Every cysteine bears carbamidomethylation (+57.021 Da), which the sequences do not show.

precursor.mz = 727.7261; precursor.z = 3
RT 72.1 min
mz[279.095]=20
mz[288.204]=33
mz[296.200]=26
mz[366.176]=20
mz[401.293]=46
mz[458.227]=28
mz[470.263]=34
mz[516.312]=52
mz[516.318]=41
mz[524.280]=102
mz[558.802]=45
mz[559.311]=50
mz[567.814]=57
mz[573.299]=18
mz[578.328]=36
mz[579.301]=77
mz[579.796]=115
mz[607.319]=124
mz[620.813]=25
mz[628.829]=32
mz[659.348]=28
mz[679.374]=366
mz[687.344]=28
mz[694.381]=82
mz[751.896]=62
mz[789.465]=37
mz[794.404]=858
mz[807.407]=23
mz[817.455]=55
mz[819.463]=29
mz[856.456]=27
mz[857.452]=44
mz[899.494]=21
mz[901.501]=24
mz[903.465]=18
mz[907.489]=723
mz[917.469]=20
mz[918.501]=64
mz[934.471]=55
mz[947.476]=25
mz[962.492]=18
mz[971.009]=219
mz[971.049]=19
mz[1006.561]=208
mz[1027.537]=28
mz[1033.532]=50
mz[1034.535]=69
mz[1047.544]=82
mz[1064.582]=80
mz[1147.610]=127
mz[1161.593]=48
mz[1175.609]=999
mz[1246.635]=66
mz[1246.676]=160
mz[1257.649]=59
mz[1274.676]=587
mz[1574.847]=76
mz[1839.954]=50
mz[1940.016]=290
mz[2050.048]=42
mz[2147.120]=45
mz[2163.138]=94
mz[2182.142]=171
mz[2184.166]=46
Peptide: IQVEHPITEQVIDYDLIR (prob. 99%)
Mods: none | Chemical formula: C98H157N25O31 | Mass error: +4.0 ppm | Share of listed intensity explained: 81% | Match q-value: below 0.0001
Fragment ions: b10 = 1175.609, y6 = 794.404, y7 = 907.489, b11 = 1274.676, y5 = 679.374, y16 = 1940.016, y8 = 1006.561, a11 = 1246.676, a10 = 1147.610, b5 = 607.319, b10-NH3 2+ = 579.796, b9 2+ = 524.280, b12 2+ = 694.381, b9 = 1047.544, b10-H2O 2+ = 579.301, y13 = 1574.847, y17 2+ = 1034.535, y10-NH3 = 1246.635, b8 = 918.501, b13 2+ = 751.896, b11-NH3 = 1257.649, y9 2+ = 567.814, b7 = 817.455, y4 = 516.312, y3 = 401.293, y9-H2O 2+ = 558.802, y17-H2O = 2050.048, a7 = 789.465, b4 = 470.263, y2 = 288.204, b11-H2O 2+ = 628.829, b6-NH3 = 687.344, int TEQV = 458.227, y14 2+ = 856.456, b16 2+ = 947.476, int VEH = 366.176

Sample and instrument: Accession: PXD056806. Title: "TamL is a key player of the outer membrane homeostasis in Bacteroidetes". Sampled organism(s): Flavobacterium johnsoniae. Recorded for this sample: medium: CYE medium. The proteins had been digested by trypsin. Data acquired on timsTOF Pro.